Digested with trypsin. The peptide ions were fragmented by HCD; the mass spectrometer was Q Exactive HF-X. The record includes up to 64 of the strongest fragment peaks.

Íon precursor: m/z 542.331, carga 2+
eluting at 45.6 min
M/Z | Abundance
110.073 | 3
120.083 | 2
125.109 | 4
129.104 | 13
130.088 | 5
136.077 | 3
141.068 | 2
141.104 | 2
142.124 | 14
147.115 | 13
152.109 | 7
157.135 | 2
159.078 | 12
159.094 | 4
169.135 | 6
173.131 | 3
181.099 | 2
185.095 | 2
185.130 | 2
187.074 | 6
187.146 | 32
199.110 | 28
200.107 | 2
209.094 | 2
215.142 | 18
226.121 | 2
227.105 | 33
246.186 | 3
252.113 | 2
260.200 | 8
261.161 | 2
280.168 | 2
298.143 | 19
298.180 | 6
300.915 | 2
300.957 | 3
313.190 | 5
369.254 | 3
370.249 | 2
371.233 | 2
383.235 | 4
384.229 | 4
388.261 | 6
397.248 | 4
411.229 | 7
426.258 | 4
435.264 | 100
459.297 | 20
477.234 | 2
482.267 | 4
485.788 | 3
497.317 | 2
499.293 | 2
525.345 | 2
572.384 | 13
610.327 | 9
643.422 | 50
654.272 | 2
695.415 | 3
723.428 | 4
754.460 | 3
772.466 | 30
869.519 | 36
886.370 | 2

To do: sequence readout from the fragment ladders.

In neutral form, the 2+ precursor at m/z 542.331 has a mass of 1082.647 Da.

y series, read from the C-terminus, beginning at water plus a proton (19.018):
y1 147.115: +128.097 = K
y2 260.200: +113.085 = L/I
y3 388.261: +128.061 = Q
y4 459.297: +71.036 = A
y5 572.384: +113.087 = L/I
y6 643.422: +71.038 = A
y7 772.466: +129.044 = E
y8 869.519: +97.053 = P
End of the y ladder to MH+: 214.14 = a gap consistent with L/I + T

Partial sequence: <214.14>PEALAQLK. L stands for leucine or isoleucine, which have the same mass.

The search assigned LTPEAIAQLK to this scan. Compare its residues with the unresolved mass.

The gap of 214.14 is LT, calculated 214.132.
Calculated mass 1082.634 Da; observed 1082.647 Da.

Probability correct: 99%
Annotated peaks:
  129.104 y1-H2O
  130.088 y1-NH3
  147.115 y1
  157.135 internal AI-CO
  181.099 internal TP-H2O
  185.130 internal AI
  187.146 a2
  199.110 internal TP
  200.107 internal AQ
  209.094 internal PE-H2O
  215.142 b2
  227.105 internal PE
  260.200 y2
  298.143 internal PEA
  313.190 internal IAQ
  370.249 y3-H2O
  371.233 y3-NH3
  384.229 internal AIAQ
  388.261 y3
  411.229 internal PEAI
  426.258 y8-H2O²⁺
  435.264 y8²⁺
  459.297 y4
  482.267 internal PEAIA
  485.788 y9²⁺
  572.384 y5
  610.327 internal PEAIAQ
  643.422 y6
  754.460 y7-H2O
  772.466 y7
  869.519 y8